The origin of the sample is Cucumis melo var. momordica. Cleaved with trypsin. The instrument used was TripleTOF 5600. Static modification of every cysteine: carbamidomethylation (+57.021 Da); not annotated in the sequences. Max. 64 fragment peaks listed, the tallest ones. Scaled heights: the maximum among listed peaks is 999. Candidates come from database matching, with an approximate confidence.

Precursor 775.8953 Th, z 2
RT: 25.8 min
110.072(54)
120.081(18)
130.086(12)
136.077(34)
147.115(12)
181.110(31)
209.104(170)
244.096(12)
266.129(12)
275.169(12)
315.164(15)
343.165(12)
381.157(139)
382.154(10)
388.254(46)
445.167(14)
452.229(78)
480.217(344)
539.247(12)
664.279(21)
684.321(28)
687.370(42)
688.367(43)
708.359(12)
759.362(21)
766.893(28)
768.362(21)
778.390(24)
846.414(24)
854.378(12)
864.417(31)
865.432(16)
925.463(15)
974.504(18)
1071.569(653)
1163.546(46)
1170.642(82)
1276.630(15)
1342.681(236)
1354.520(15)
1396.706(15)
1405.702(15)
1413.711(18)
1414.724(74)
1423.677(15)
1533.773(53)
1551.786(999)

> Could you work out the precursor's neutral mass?
1549.776 Da, i.e. (m/z − 1.00728) × 2.

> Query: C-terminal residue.
Lysine, i.e. K.

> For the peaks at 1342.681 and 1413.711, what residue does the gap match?
The residue mass of alanine (A) is 71.037, which matches the gap of 71.030.

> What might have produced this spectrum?
HAGDVPSISPSDLGAK
Probability correct: 99%

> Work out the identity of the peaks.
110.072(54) imm. H
120.081(18) n/a
130.086(12) y1-NH3+
136.077(34) n/a
147.115(12) y1+
181.110(31) a2+
209.104(170) b2+
244.096(12) n/a
266.129(12) b3+
275.169(12) y3+
315.164(15) n/a
343.165(12) AGDV internal
381.157(139) b4+
382.154(10) n/a
388.254(46) y4+
445.167(14) n/a
452.229(78) a5+
480.217(344) b5+
539.247(12) n/a
664.279(21) n/a
684.321(28) n/a
687.370(42) y7+
688.367(43) n/a
708.359(12) n/a
759.362(21) n/a
766.893(28) prec-H2O++
768.362(21) n/a
778.390(24) n/a
846.414(24) b9-H2O+
854.378(12) n/a
864.417(31) b9+
865.432(16) n/a
925.463(15) n/a
974.504(18) y10+
1071.569(653) y11+
1163.546(46) b12+
1170.642(82) y12+
1276.630(15) b13+
1342.681(236) y14+
1354.520(15) n/a
1396.706(15) y15-NH3+
1405.702(15) n/a
1413.711(18) y15+
1414.724(74) n/a
1423.677(15) n/a
1533.773(53) n/a
1551.786(999) n/a

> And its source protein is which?
Cysteine proteinase inhibitor (E6C27_scaffold65G001180, A0A5A7SXY4), residues 140 to 155; the same sequence is also encoded elsewhere (other genes: 1).

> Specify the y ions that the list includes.
y1, y3, y4, y7, y10, y11, y12, y14 and y15.